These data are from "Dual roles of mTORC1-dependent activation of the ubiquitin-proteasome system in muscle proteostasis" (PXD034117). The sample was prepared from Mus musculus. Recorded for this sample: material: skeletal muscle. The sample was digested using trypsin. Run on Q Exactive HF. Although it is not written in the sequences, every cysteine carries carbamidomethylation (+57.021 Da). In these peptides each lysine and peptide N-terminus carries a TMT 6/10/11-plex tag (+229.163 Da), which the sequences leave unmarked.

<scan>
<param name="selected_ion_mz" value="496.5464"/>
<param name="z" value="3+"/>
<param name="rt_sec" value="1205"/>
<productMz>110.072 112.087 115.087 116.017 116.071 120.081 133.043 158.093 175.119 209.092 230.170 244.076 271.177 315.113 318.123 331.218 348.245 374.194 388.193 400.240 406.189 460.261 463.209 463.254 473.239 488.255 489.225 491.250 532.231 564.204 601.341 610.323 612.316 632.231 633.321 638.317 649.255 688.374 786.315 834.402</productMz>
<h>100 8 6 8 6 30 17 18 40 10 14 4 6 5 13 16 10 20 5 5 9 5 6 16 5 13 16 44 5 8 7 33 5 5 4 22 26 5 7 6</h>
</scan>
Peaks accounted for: y1+ +R 175.119; y3+ +AC 406.189; b1+ +T 331.218; b2+ +C 491.250; b3+ +F 638.317; b4++ +H 388.193; y1-NH3+ 158.093; y2-NH3+ 318.123; y4-CH4SO+ 489.225; y5-CH4SO+ 649.255; y6-CH4SO+ 786.315; b2-H2O+ 473.239; a2+ 463.254; a3+ 610.323; imm. H 110.072; imm. R-NH3 112.087; imm. F 120.081; imm. C(cam) 133.043; tag ion 230.170
Call: TCFHCM[Oxidation]ACR (99%)
Chemical formula: C56[13C]4H95N18[15N]O17S4
Theoretical neutral mass: 1486.6141 Da
Bonds covered: 6 of 8
Source protein: Cysteine and glycine-rich protein 3 (Csrp3, P50462)
Residues the ladder does not order: C5-M6, A7-C8